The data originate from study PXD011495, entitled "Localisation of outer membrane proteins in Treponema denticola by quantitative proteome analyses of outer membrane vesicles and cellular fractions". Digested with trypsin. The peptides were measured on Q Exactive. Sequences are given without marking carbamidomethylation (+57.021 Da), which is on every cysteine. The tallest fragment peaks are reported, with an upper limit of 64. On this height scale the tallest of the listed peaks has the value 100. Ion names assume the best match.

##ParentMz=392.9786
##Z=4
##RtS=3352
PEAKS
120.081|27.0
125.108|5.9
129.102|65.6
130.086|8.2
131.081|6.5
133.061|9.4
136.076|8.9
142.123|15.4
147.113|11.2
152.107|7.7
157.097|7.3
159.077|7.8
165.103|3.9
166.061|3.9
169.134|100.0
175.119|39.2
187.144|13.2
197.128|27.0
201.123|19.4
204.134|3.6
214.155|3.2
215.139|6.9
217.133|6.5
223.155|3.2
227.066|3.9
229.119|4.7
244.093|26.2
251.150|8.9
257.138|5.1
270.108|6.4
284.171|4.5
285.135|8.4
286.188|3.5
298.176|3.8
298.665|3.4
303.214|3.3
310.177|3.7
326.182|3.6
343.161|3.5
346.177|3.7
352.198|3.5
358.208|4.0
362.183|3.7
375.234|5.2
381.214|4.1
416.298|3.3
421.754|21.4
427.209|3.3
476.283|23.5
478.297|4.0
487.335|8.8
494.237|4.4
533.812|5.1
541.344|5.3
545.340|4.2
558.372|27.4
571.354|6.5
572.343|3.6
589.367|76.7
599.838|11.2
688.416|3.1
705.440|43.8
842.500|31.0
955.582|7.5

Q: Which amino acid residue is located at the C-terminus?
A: Arginine, symbol R.

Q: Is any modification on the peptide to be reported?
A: Nope.

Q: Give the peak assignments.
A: 175.119 = y1+ +R, 303.214 = y2+ +K, 416.298 = y3+ +L, 487.335 = y4+ +A, 558.372 = y5+ +A, 705.440 = y6+ +F, 842.500 = y7+ +H, 421.754 = y7++, 955.582 = y8+ +I, 478.297 = y8++, 599.838 = y10++ +DQ, 215.139 = b2+ +LT, 286.188 = y2-NH3+, 541.344 = y5-NH3+, 688.416 = y6-NH3+, 533.812 = y9-NH3++, 197.128 = b2-H2O+, 187.144 = a2+, 343.161 = internal VDQ, 427.209 = internal HFAA, 494.237 = internal DQIH, 120.081 = imm. F

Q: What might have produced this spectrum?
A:
  LTGVDQIHFAALKR (99%)

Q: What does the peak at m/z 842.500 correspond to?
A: m/z 842.500 corresponds to y7+, i.e. the last 7 residues (HFAALKR), charge 1+.

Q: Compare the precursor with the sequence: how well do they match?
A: Calc. m/z 392.9781, error +1.2 ppm.

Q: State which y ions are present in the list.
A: y1, y2, y3, y4, y5, y6, y7, y8 and y10.